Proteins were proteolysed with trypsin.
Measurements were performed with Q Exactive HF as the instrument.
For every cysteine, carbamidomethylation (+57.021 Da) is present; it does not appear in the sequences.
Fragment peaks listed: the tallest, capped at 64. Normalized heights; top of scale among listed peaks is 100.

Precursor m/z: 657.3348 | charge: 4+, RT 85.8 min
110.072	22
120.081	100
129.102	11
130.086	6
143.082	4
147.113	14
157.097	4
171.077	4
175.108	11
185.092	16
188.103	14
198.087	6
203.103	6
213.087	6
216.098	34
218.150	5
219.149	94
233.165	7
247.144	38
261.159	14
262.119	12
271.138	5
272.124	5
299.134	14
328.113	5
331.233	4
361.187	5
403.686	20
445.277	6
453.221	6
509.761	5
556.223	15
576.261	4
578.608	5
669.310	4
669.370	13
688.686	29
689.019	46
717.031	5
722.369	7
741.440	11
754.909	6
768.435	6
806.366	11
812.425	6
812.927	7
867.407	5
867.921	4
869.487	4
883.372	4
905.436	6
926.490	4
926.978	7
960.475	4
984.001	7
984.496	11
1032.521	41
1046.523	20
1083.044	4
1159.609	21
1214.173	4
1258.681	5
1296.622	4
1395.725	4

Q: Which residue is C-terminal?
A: The residue is lysine (K).

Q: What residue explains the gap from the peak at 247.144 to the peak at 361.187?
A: Spacing 114.043 -> asparagine (N), residue mass 114.043.

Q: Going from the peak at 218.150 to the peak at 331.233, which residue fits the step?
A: gap=113.083; residue=leucine or isoleucine (L/I); residue mass=113.084

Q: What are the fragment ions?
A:
110.072 → Imm-H
120.081 → Imm-F
129.102 → y1-H2O
130.086 → y1-NH3
147.113 → y1
175.108 → internal TT-CO
185.092 → internal PD-CO
188.103 → internal NT-CO
198.087 → internal NT-H2O
203.103 → internal TT
213.087 → internal PD
216.098 → internal NT
218.150 → y2
219.149 → a2
247.144 → b2
262.119 → internal FN
328.113 → internal PDD
331.233 → y3
361.187 → b3
445.277 → y4
556.223 → internal PDDLD
669.310 → internal PDDLDL
669.370 → y6
688.686 → y18^3
689.019 → y18^3 iso1
722.369 → y19^3
754.909 → y13^2
768.435 → y7
812.425 → y14^2
812.927 → y14^2 iso1
926.490 → y16^2
984.001 → y17^2
984.496 → y17^2 iso1
1032.521 → y18^2
1046.523 → y9
1083.044 → y19^2
1159.609 → y10
1258.681 → y11
1395.725 → y12

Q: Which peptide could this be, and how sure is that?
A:
1. VFNTTPDDLDLHVIYDVSHNIAK, secure, 99%

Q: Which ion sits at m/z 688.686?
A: The peak at m/z 688.686 is assigned to y18^3, which represents the last 18 residues (PDDLDLHVIYDVSHNIAK), charge 3+.

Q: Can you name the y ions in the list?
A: y1, y2, y3, y4, y6, y7, y9, y10, y11, y12, y13, y14, y16, y17, y18 and y19.